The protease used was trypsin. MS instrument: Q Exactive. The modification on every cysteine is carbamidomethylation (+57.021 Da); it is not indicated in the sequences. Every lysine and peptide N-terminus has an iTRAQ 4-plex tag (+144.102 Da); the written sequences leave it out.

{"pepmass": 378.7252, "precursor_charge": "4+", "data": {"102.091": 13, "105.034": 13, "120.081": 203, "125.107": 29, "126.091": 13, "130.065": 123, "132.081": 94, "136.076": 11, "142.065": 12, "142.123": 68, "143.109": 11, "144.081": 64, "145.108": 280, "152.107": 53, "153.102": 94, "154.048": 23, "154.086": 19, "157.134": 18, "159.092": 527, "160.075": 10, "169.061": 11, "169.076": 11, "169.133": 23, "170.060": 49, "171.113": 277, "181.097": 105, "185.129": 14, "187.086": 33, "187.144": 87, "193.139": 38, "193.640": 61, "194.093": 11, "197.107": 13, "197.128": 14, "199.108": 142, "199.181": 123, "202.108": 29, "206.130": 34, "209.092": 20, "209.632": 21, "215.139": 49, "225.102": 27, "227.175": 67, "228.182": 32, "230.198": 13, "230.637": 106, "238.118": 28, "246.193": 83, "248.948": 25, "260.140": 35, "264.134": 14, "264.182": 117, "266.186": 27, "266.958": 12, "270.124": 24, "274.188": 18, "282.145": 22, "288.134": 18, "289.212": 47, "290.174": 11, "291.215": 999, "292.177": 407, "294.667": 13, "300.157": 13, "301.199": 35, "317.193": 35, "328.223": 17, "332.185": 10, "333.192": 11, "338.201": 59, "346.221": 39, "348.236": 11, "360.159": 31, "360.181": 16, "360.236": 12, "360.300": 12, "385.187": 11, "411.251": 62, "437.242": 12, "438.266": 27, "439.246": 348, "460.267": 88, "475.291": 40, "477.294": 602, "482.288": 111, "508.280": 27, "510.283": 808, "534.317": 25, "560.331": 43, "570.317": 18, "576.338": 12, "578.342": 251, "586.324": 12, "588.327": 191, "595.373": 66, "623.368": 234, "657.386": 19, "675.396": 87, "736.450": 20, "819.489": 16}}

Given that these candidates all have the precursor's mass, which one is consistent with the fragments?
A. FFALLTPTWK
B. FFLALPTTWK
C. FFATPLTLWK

A = FFALLTPTWK. b and y ions matched: 10 for A, 7 for B and 6 for C.

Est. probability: 99%
Annotation:
- immonium F, 120.081
- intact tag, 145.108
- int. AL-CO, 157.134
- immonium W, 159.092
- int. TP-CO, 171.113
- int. TP-H2O, 181.097
- int. AL, 185.129
- int. LT-CO, 187.144
- int. LT-H2O, 197.128
- int. TP, 199.108
- int. LL-CO, 199.181
- int. LT, 215.139
- int. LL, 227.175
- y2-NH3++, 230.637
- int. TW-CO, 260.140
- a1, 264.182
- int. TW-H2O, 270.124
- y1-NH3, 274.188
- int. TPT-H2O, 282.145
- int. TW, 288.134
- y1, 291.215
- b1, 292.177
- int. TPT, 300.157
- int. LLT, 328.223
- y4++, 338.201
- int. PTW, 385.187
- a2, 411.251
- b2, 439.246
- y2-NH3, 460.267
- y2, 477.294
- a3, 482.288
- b3, 510.283
- y3-H2O, 560.331
- y3, 578.342
- a4, 595.373
- b4, 623.368
- y4-H2O, 657.386
- y4, 675.396
- b5, 736.450
- b6-H2O, 819.489